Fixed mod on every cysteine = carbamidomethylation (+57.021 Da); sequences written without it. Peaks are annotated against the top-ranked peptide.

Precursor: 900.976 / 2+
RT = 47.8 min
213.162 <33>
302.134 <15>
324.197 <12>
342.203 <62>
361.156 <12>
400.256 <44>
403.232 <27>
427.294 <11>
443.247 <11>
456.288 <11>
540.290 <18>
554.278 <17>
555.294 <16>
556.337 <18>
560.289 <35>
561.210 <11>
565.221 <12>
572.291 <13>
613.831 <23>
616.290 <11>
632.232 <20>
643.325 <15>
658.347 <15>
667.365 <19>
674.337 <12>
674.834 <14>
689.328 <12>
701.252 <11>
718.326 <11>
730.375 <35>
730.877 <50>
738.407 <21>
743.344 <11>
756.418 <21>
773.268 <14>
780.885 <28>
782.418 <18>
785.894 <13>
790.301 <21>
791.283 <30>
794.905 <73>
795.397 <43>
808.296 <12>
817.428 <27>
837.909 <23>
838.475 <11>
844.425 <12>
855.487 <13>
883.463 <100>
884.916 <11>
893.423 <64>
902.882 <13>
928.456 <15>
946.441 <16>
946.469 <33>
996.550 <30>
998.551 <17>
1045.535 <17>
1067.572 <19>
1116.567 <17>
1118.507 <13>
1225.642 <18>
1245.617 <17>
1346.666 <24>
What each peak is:
- y4, 400.256
- y5 +C, 560.289
- y6 +E, 689.328
- y7 +K, 817.428
- y8 +E, 946.469
- y9 +V, 1045.535
- y10 +A, 1116.567
- y11 +E, 1245.617
- y12 +T, 1346.666
- y13++ +I, 730.375
- y14++ +E, 794.905
- y15++ +V, 844.425
- b2 +LV, 213.162
- b3 +E, 342.203
- b5 +IT, 556.337
- b7 +EA, 756.418
- b8 +V, 855.487
- y8-H2O, 928.456
- y14-H2O++, 785.894
- b3-H2O, 324.197
- b6-H2O, 667.365
- b7-H2O, 738.407
- internal TEA, 302.134
- y13++ isotope, 730.877
Putative peptide: LVEITEAVEKECPVGK
Confidence: 99%
Not ruled out: nothing close
Modifications: only the fixed ones
Chemical formula: C78H133N19O27S
Matched intensity: 44%
Bonds covered: 12 of 15
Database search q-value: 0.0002
Protein: RNA ligase domain-containing protein (XAT740_LOCUS20774, A0A814SI45)
Position in protein: 208-223
Neutral mass: 1799.937 Da

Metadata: The sample was taken from Adineta vaga. The sample: material: whole animal soluble protein extract. Proteins were digested with trypsin. The spectra were recorded on timsTOF Pro.